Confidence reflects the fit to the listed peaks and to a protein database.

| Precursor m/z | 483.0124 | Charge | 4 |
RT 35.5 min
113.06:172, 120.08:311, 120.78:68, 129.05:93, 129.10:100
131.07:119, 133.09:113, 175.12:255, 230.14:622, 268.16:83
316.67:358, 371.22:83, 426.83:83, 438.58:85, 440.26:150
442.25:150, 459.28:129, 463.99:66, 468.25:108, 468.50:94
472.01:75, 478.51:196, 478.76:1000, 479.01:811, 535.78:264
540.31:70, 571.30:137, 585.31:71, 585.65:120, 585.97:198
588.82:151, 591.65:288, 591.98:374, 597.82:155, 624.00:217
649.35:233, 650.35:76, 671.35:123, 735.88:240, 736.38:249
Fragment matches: 175.12: y1, 459.28: y4, 230.14: y4(2+), 535.78: y9(2+), 585.31: y10(2+), 649.35: y11(2+), 591.65: y15(3+), 316.67: b5(2+), 597.82: b10(2+), 671.35: b11(2+), 735.88: b12(2+), 585.65: b15(3+), 371.22: y3-NH3, 442.25: y4-NH3, 571.30: y5-NH3, 588.82: b10-H2O(2+), 478.51: precursor-H2O(4+), 478.76: precursor-NH3(4+), 120.08: F immonium, 479.01: precursor-NH3(4+) isotope, 591.98: y15(3+) isotope, 736.38: b12(2+) isotope
Candidate peptides:
#1 RFGRDKVTFSFEAGRR - almost certain
PTMs: none; Chemical formula: C85H133N29O23; Calculated monoisotopic mass: 1928.0129 Da; Matched intensity: 76%; Backbone bonds with an ion: 8 of 15; Neutral mass: 1928.020 Da; Order taken from the database: F2-D5, T8-S10, A13-R15

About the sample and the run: The sample was prepared from Homo sapiens. Proteins were proteolysed with trypsin. Ions fragmented via HCD.